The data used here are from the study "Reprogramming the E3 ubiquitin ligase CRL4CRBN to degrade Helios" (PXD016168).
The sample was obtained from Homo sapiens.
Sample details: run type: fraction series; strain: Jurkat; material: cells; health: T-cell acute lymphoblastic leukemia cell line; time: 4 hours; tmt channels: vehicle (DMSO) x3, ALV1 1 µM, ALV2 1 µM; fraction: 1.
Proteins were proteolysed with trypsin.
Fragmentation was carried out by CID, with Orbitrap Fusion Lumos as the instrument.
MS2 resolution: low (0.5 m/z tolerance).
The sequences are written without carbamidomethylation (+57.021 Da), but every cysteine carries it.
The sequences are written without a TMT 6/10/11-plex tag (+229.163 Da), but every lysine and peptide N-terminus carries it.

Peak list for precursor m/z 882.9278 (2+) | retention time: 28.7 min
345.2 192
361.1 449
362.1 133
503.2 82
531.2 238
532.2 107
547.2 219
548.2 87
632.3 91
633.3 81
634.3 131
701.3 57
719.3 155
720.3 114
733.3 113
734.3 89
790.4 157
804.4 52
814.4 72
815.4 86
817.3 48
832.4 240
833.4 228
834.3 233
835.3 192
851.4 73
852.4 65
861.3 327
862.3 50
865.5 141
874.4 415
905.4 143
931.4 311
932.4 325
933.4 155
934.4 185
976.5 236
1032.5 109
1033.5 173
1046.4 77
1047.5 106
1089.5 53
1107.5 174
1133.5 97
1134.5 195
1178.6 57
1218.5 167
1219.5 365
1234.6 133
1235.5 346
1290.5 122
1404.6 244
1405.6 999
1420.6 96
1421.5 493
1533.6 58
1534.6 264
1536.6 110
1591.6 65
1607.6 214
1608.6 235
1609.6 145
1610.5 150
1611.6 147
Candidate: DGETSLVTGEADEGR
Conf.: confident, 99%
Lower-ranked matches: none found
Formula: C68[13C]4H118N19[15N]O31
Theoretical neutral mass: 1763.8376 Da
Precursor error: +1.9 ppm
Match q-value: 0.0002
Taxon: Homo sapiens
Measured neutral mass: 1763.841 Da
Residues whose order the peaks leave open: G2-E3, A11-D12, G14-R15
Peaks accounted for: 345.2 = b(1) | 361.1 = y(3) | 362.1 = y(3) 13C | 503.2 = a(3) | 531.2 = b(3) | 532.2 = b(3) 13C | 547.2 = y(5) | 548.2 = y(5) 13C | 632.3 = b(4) | 701.3 = b(5)-H2O | 719.3 = b(5) | 733.3 = y(7) | 804.4 = a(6) | 814.4 = b(6)-H2O | 815.4 = b(6)-NH3 | 817.3 = y(8)-NH3 | 832.4 = b(6) | 834.3 = y(8) | 931.4 = b(7) | 933.4 = y(9) | 1032.5 = b(8) | 1046.4 = y(10) | 1089.5 = b(9) | 1133.5 = y(11) | 1218.5 = b(10) | 1234.6 = y(12) | 1404.6 = b(12) | 1420.6 = y(14) | 1533.6 = b(13)